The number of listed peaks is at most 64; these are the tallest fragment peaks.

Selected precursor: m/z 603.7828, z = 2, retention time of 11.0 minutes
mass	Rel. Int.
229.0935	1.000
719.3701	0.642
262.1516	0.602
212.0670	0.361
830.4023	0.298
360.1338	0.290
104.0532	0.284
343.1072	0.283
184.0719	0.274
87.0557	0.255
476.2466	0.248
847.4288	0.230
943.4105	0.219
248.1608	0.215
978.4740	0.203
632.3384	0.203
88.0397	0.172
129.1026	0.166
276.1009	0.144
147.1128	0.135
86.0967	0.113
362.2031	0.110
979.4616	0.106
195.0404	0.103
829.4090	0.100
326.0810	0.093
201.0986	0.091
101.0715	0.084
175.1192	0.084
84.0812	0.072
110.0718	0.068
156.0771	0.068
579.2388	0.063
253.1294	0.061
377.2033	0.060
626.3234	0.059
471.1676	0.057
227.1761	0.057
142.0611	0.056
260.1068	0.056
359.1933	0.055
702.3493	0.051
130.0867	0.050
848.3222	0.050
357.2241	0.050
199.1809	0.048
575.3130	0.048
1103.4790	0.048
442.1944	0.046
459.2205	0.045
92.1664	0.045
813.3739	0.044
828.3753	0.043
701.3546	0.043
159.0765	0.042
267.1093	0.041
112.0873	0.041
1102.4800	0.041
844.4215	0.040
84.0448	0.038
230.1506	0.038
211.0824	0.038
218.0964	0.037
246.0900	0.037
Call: NNMQSGVNNTK [secure, 99%]
PTMs: none; Chemical formula: C46H79N17O19S; Calculated monoisotopic mass: 1205.5459 Da; Share of listed intensity explained: 65%; Bond coverage: 9 of 10; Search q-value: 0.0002; Protein match: NADH dehydrogenase [ubiquinone] iron-sulfur protein 4, mitochondrial (Ndufs4, Q9CXZ1); Taxon: Mus musculus; Residues whose order the peaks leave open: none
Peaks accounted for: Imm-Q-NH3 = 84.0448, Imm-K-NH3 = 84.0812, a1+ = 87.0557, Imm-Q = 101.0715, Imm-M = 104.0532, y1-H2O+ = 129.1026, y1-NH3+ = 130.0867, y1+ = 147.1128, a2+ = 201.0986, b2-H2O+ = 211.0824, b2-NH3+ = 212.0670, internal-NM-CO = 218.0964, b2+ = 229.0935, y2-H2O+ = 230.1506, internal-NM = 246.0900, y2+ = 248.1608, internal-MQ = 260.1068, b3-NH3+ = 343.1072, b3+ = 360.1338, y3+ = 362.2031, y4-NH3+ = 459.2205, b4-NH3+ = 471.1676, y4+ = 476.2466, y5+ = 575.3130, y6+ = 632.3384, y7-H2O+ = 701.3546, y7-NH3+ = 702.3493, y7+ = 719.3701, y8-NH3+ = 830.4023, y8+ = 847.4288, y9+ = 978.4740
Probable second peptide in the scan: ISRPGDSDDSR, charge 2, m/z 602.78; its peaks: y1+ = 175.1192, y2+ = 262.1516, b3+ = 357.2241, y5+ = 579.2388, b6+ = 626.3234, b9+ = 943.4105

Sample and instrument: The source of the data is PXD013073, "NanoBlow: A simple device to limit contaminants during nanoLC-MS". Species: Mus musculus. The study tests a simple gas-curtain device (NanoBlow) that keeps contaminant ions out of the mass spectrometer inlet during nanoLC-MS. A mouse brain tryptic digest was injected repeatedly at two peptide loads to follow contaminant build-up and peptide identifications over many injections. Sample conditions: material: brain tryptic digest; dose: 500 ng peptide injected. Digestion enzyme: trypsin. MS instrument: Q Exactive | fragmentation: HCD.